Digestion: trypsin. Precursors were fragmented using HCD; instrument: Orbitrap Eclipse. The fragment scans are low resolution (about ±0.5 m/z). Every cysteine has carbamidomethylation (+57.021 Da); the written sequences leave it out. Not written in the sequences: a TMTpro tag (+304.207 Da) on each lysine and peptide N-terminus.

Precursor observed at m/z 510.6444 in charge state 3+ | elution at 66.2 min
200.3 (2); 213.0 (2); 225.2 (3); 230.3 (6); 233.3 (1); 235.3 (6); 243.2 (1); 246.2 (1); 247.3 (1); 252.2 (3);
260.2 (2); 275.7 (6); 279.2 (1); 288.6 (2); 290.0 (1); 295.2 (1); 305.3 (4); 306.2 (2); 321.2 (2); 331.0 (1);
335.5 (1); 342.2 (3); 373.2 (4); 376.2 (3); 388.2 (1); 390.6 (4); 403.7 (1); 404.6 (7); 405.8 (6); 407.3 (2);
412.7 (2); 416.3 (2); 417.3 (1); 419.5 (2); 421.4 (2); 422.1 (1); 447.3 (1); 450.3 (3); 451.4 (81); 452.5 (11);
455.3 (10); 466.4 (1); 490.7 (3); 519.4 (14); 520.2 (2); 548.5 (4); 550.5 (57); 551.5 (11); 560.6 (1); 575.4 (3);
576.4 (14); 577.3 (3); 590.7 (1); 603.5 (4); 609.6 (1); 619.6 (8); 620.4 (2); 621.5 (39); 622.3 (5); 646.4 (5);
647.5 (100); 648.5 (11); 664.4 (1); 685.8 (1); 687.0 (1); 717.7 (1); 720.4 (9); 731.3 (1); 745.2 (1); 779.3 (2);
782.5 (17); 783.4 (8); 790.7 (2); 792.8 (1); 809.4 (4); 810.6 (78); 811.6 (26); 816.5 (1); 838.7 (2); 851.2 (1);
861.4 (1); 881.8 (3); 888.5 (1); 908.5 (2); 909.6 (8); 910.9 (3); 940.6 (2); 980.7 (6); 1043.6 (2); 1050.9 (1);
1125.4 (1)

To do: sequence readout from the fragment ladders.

The 3+ precursor at m/z 510.6444 corresponds to a neutral mass of 1528.911 Da.

y ladder (C-terminus first), start = water + proton (19.018):
y1 451.4: +432.4 = K(+304.21)
y2 550.5: +99.1 = V
y3 621.5: +71.0 = A
Intact peptide (MH+) less the final y ion: 908.4 = an unresolved gap

b ions read from the N-terminal end; the starting point is a proton (1.007):
b2 519.4: +518.4 = tentatively D + V, or L/I + T, after taking off the terminal +304.21, order unknown
b3 576.4: +57.0 = G
b4 647.5: +71.1 = A
b5 810.6: +163.1 = Y
b6 909.6: +99.0 = V
b7 980.7: +71.1 = A
MH+ minus water minus the last b ion: 531.2 = tentatively K(+304.21) + V, order unknown

Result: <518.4>GAYVAVK, incomplete where a mass is shown.

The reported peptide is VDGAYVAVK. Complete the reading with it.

518.4: [TMTpro]-VD, 518.303 by calculation
Whole peptide: calculated 1528.911 Da, measured 1528.911.

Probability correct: 99%
Ion assignments: 451.4 y1+ +K; 550.5 y2+ +V; 621.5 y3+ +A; 519.4 b2+ +VD; 576.4 b3+ +G; 647.5 b4+ +A; 810.6 b5+ +Y; 909.6 b6+ +V; 455.3 b6++; 980.7 b7+ +A; 603.5 y3-H2O+; 548.5 a3+; 452.5 y1+ iso1; 551.5 y2+ iso1; 577.3 b3+ iso1; 622.3 y3+ iso1; 648.5 b4+ iso1; 811.6 b5+ iso1